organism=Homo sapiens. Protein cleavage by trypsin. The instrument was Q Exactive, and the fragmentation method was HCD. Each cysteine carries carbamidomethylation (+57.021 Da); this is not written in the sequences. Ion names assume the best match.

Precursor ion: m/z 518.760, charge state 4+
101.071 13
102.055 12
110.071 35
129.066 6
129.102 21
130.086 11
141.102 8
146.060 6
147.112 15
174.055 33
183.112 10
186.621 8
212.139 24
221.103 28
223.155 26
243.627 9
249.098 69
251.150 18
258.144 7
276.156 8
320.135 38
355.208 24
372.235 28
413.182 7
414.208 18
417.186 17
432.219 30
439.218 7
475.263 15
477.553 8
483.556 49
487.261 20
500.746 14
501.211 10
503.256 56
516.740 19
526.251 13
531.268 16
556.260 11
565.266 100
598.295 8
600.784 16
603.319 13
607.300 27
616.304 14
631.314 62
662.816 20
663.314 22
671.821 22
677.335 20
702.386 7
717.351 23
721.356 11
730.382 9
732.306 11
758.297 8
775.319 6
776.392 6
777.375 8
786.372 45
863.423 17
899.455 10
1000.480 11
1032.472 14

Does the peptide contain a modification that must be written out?
Nope.

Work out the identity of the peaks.
b6 631.314, b5 503.256, immonium H 110.071, b4 432.219, y11++ 607.300, y12++ 671.821, y5 663.314, y1-H2O 129.102, y12-H2O++ 662.816, b4-H2O 414.208, y7 863.423, a5 475.263, y1 147.112, y8++ 500.746, y4 526.251, immonium Q 101.071, a6 603.319, immonium E 102.055, y8 1000.480, y13++ 721.356, y1-NH3 130.086, b7 730.382, y11-H2O++ 598.295, y2 276.156, y3 439.218, y2-H2O 258.144, a7 702.386, y6 776.392

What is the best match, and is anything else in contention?
* RTSSAQVEGGVHSLHSYEK (very strong)

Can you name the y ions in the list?
y1, y2, y3, y4, y5, y6, y7, y8, y11, y12 and y13.

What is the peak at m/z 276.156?
The ion y2 accounts for m/z 276.156: the last 2 residues (EK), charge 1+.